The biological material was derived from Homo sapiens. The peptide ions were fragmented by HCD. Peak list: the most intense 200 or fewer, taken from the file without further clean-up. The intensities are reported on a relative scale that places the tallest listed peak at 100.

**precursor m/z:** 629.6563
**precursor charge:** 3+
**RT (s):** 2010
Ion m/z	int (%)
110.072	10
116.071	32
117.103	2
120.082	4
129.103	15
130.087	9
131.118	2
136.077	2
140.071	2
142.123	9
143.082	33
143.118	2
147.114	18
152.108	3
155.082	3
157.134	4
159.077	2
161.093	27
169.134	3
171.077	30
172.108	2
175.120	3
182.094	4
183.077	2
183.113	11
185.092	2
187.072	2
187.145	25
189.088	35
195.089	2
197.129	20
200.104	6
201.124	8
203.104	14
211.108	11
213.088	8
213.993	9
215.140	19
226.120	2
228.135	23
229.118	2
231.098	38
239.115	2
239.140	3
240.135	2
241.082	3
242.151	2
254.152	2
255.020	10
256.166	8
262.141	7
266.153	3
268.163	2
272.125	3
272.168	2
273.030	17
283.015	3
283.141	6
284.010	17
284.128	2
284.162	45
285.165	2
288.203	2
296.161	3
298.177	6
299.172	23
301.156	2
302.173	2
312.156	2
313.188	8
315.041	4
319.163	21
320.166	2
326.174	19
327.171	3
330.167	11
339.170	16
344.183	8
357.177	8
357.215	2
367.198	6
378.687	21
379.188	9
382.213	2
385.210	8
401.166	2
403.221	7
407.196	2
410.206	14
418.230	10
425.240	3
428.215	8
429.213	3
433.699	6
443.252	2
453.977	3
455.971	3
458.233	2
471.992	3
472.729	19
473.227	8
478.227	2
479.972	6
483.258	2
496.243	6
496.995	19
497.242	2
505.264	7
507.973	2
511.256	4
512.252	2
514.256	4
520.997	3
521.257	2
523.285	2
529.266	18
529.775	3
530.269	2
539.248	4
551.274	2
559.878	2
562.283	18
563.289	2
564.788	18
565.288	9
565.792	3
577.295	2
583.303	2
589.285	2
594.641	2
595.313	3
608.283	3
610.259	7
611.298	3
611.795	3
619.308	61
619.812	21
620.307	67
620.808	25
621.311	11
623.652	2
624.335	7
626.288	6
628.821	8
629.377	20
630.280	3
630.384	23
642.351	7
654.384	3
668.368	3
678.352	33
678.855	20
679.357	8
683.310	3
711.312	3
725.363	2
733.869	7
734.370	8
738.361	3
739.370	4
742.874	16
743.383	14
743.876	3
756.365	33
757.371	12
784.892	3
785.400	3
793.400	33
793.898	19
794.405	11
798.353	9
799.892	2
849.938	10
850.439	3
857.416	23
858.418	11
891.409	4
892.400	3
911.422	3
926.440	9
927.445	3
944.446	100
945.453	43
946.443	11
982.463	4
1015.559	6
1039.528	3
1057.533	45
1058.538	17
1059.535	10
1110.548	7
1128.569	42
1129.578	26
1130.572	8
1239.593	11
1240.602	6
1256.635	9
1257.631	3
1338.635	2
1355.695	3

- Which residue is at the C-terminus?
  K, lysine.

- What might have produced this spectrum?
  STLTEVQAISTHGGSVGDK
Certainty: 99%

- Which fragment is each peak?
  944.446 (y10+) | 620.307 (y13-NH3++) | 619.308 (y7+) | 1057.533 (y11+) | 284.162 (b3-H2O+) | 945.453 (y10+ 13C) | 1128.569 (y12+) | 231.098 (internal-TE) | 189.088 (b2+) | 756.365 (y8+) | 793.400 (y16++) | 678.352 (y14++) | 171.077 (b2-H2O+) | 161.093 (a2+) | 1129.578 (y12+ 13C) | 187.145 (internal-TL-CO) | 620.808 (y13-NH3++ 13C) | 857.416 (y9+) | 228.135 (internal-VQ) | 299.172 (internal-VQA) | 319.163 (y3+) | 378.687 (y8++) | 678.855 (y14++ 13C) | 197.129 (internal-TL-H2O) | 215.140 (internal-TL) | 472.729 (y10++) | 326.174 (internal-LTE-H2O) | 793.898 (y16++ 13C) | 562.283 (y6+) | 529.266 (y11++) | 564.788 (y12++) | 147.114 (y1+) | 1058.538 (y11+ 13C) | 742.874 (y15++) | 339.170 (internal-EVQ-H2O) | 129.103 (y1-H2O+) | 203.104 (internal-TE-CO) | 757.371 (y8+ 13C) | 183.113 (internal-IS-H2O) | 211.108 (internal-EV-H2O) | 1239.593 (y13-NH3+) | 794.405 (y16++ 13C2) | 330.167 (internal-TEV) | 858.418 (y9+ 13C) | 621.311 (y13-NH3++ 13C2) | 418.230 (y4+) | 110.072 (H immonium) | 1059.535 (y11+ 13C2) | 849.938 (y17++) | 130.087 (y1-NH3+) | 1256.635 (y13+) | 379.188 (y8++ 13C) | 565.288 (y12++ 13C) | 926.440 (y10-H2O+) | 385.210 (b4-H2O+) | 344.183 (internal-LTE) | 734.370 (y15-H2O++ 13C) | 1130.572 (y12+ 13C2) | 313.188 (internal-QAI) | 201.124 (internal-IS) | 428.215 (internal-EVQA) | 213.088 (internal-TE-H2O) | 473.227 (y10++ 13C) | 357.177 (internal-EVQ) | 679.357 (y14++ 13C2) | 733.869 (y15-H2O++) | 403.221 (b4+) | 262.141 (y2+) | 1110.548 (y12-H2O+) | 505.264 (y5+) | 200.104 (internal-QA) | 1240.602 (y13-NH3+ 13C) | 514.256 (b5-H2O+) | 1257.631 (y13+ 13C) | 927.445 (y10-H2O+ 13C) | 1039.528 (y11-H2O+) | 850.439 (y17++ 13C) | 272.125 (internal-VGD) | 738.361 (y8-H2O+) | 565.792 (y12++ 13C2) | 1355.695 (y14+) | 563.289 (y6+ 13C) | 312.156 (internal-TEV-H2O) | 172.108 (internal-QA-CO) | 623.652 (parent-H2O+++) | 239.115 (internal-TH) | 301.156 (y3-H2O+) | 285.165 (b3-H2O+ 13C) | 320.166 (y3+ 13C) | 229.118 (internal-EV) | 443.252 (internal-LTEV) | 302.173 (b3+) | 195.089 (internal-HG)

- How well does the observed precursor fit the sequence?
  The computed m/z is 629.6533; the error is therefore +4.7 ppm.

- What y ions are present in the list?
  y1, y2, y3, y4, y5, y6, y7, y8, y9, y10, y11, y12, y13, y14, y15, y16 and y17.

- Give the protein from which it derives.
  Asialoglycoprotein receptor 2 (ASGR2, P07307), residues 106 to 124.